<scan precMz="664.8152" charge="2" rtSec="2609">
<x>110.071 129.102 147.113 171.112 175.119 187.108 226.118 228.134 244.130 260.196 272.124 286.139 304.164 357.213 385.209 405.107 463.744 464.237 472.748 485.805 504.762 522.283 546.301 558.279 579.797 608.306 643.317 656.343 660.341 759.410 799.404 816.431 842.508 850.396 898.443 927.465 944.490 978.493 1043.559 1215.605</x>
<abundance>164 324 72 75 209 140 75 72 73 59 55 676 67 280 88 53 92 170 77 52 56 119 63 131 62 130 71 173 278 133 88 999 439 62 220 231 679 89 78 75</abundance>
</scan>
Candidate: TSNQPGTMHDLK, probable
Molecular formula: C54H89N17O20S; Calculated mass: 1327.6190 Da; Share of listed intensity explained: 17%; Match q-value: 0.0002; From protein: General transcription factor 3C polypeptide 5 (Gtf3c5, Q8R2T8); Residues the ladder does not order: T1-Q4, P5-T7, M8-D10
Fragment ions: {"y1-18": 129.102, "y3-18": 357.213, "y8": 898.443, "H immonium": 110.071, "y1": 147.113, "y5": 643.317, "y2": 260.196}

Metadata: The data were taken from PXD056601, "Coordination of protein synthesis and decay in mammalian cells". The sample comes from Mus musculus. Protein digestion was performed with trypsin. Acquisition: HCD on Orbitrap Exploris 480.